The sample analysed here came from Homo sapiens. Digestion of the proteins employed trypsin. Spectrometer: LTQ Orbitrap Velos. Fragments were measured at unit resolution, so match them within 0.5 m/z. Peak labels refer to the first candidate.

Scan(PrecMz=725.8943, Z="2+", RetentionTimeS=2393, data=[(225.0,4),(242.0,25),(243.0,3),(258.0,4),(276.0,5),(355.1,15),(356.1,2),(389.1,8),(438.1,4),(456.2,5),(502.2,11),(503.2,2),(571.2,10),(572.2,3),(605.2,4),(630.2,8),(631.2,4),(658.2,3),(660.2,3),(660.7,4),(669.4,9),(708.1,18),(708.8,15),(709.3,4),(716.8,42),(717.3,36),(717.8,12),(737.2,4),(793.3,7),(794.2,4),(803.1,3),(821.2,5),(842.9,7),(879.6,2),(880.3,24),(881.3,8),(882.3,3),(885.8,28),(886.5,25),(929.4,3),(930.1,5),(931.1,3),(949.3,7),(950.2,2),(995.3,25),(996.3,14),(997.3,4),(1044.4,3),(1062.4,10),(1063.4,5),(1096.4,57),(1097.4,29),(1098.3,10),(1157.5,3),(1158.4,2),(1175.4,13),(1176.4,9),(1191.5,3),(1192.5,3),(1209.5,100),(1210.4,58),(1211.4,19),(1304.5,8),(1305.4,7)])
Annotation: y8 at 949.3, y9 +F at 1096.4, y10 +I at 1209.5, y10++ at 605.2, y11++ +K at 669.4, b2 +LK at 242.0, b3 +I at 355.1, b4 +F at 502.2, b11 at 1304.5, b2-NH3 at 225.0, prec-H2O++ at 716.8, b3 13C at 356.1, y8 13C at 950.2, y9 13C at 1097.4, y10 13C at 1210.4, b11 13C at 1305.4
Call: LKIFAM(+15.99)PMQDIK
Assignment confidence: 70%
Other contenders: LKIFAMPM(+15.99)QDIK (30%)
The peaks do not settle the modification site.
Source protein: Melanoma antigen preferentially expressed in tumors (PRAME, P78395); Protein's organism: Homo sapiens